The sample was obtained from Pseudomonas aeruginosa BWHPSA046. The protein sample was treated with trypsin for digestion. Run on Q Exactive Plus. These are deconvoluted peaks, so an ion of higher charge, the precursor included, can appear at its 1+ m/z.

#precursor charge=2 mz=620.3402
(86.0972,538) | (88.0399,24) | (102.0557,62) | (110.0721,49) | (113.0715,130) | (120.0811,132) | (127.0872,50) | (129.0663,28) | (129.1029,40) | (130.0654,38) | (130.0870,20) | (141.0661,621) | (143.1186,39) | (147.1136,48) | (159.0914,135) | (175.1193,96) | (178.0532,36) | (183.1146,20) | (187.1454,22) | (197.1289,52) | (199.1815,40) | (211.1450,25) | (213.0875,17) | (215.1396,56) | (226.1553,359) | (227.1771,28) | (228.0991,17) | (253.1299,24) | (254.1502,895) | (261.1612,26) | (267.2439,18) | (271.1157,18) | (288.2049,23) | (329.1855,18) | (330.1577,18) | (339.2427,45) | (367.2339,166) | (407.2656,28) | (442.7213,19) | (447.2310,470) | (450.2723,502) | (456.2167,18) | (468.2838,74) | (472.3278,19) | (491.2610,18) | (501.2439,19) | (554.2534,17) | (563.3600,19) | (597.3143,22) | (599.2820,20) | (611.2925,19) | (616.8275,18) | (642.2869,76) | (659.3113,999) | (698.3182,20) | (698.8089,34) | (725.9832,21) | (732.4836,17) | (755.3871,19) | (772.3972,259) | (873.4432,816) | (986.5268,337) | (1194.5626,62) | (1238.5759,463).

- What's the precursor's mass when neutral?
  1238.666 Da = 2 × (m/z − 1.00728).

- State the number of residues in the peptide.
  The peptide is 11 residues long.

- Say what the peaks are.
  * 175.1193 = y1 +R
* 447.2310 = y4 +GSQ
* 659.3113 = y6 +PD
* 330.1577 = y6^2
* 772.3972 = y7 +L
* 873.4432 = y8 +T
* 986.5268 = y9 +I
* 141.0661 = b1 +[Carbamyl]-P
* 254.1502 = b2 +I
* 367.2339 = b3 +I
* 468.2838 = b4 +T
* 642.2869 = y6-NH3
* 450.2723 = b4-H2O
* 563.3600 = b5-H2O
* 113.0715 = a1
* 226.1553 = a2
* 339.2427 = a3
* 187.1454 = IT-CO internal
* 197.1289 = IT-H2O internal
* 199.1815 = II-CO internal
* 211.1450 = LP internal
* 213.0875 = PD internal
* 215.1396 = IT internal
* 227.1771 = II internal
* 86.0972 = L/I immonium
* 88.0399 = D immonium

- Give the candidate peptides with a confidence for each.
  #1 [Carbamyl]-PIITLPDGSQR (85%)

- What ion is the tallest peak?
  At m/z 659.3113 the ion is y6, which denotes the last 6 residues (PDGSQR), charge 1+.

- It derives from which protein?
  Threonine--tRNA ligase (thrS, Q9I099), residues 2 to 12.

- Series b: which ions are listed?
  b1, b2, b3 and b4.

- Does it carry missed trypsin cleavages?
  No site was missed.